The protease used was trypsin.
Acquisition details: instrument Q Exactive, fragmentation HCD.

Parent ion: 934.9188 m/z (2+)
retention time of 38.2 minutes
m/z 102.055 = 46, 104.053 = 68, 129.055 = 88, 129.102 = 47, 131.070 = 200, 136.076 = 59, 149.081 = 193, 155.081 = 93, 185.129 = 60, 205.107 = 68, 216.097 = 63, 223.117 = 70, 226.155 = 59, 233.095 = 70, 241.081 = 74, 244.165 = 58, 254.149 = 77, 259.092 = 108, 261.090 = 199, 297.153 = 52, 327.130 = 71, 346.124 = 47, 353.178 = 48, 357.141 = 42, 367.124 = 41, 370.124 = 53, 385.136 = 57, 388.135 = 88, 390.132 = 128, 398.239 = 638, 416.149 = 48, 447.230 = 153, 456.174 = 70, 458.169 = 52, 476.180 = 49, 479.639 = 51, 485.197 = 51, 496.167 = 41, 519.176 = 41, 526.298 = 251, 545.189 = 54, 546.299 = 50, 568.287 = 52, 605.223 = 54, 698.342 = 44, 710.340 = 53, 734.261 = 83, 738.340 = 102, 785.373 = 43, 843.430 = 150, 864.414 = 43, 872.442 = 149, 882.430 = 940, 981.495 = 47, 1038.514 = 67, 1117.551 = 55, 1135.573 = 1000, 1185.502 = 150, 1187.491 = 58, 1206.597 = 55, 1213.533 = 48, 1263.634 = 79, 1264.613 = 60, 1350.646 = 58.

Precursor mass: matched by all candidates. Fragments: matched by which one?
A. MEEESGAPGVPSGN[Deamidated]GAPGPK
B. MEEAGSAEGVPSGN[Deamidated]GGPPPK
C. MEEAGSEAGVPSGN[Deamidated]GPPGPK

A, that is, MEEESGAPGVPSGN[Deamidated]GAPGPK. Looking at matched b and y ions, we get 17 for A, 5 for B and 9 for C.

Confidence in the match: confident, 98%
Assigned peaks:
244.17: y2
398.24: y4
526.30: y6
698.34: y8
785.37: y9
882.43: y10
981.50: y11
1038.51: y12
1135.57: y13
568.29: y13++
1206.60: y14
1263.63: y15
1350.65: y16
261.09: b2
390.13: b3
519.18: b4
734.26: b7
129.10: y1-H2O
226.16: y2-H2O
864.41: y10-H2O
1117.55: y13-H2O
233.10: a2
155.08: internal-PG
216.10: internal-SGA
241.08: internal-EE-H2O
254.15: internal-PGV
259.09: internal-EE
346.12: internal-EES
357.14: internal-PSGN[Deamidated]
370.12: internal-EEE-H2O
388.14: internal-EEE
485.20: internal-PSGN[Deamidated]GA
102.06: immonium E
104.05: immonium M